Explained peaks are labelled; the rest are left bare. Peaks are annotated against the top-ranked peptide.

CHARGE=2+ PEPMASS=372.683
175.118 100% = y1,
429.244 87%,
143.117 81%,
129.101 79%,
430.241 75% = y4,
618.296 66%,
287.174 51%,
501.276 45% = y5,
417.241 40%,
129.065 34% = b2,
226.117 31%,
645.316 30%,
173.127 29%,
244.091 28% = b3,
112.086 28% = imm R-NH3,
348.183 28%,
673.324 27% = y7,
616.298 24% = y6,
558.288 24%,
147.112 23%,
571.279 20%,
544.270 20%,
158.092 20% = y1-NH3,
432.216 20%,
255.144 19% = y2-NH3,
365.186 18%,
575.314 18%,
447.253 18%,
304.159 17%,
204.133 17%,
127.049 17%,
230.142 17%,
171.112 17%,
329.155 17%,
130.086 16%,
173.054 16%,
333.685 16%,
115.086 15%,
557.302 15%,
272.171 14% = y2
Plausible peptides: {"AGDASAPR": 0.99}
Explained intensity: 32%
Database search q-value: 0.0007
Protein match: Protein FAM83B (FAM83B, Q5T0W9)
Observed mass: 743.351 Da
Stretches of unproven order: S5-A6

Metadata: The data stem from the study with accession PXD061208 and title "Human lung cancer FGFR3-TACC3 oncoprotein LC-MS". The biological source of the sample is Homo sapiens. Recorded for this sample: strain: A549; material: cell lysate immunoprecipitate; extract: anti-FLAG immunoprecipitation. Digestion enzyme: trypsin. Fragmentation was carried out by HCD, with Orbitrap Exploris 480 as the instrument.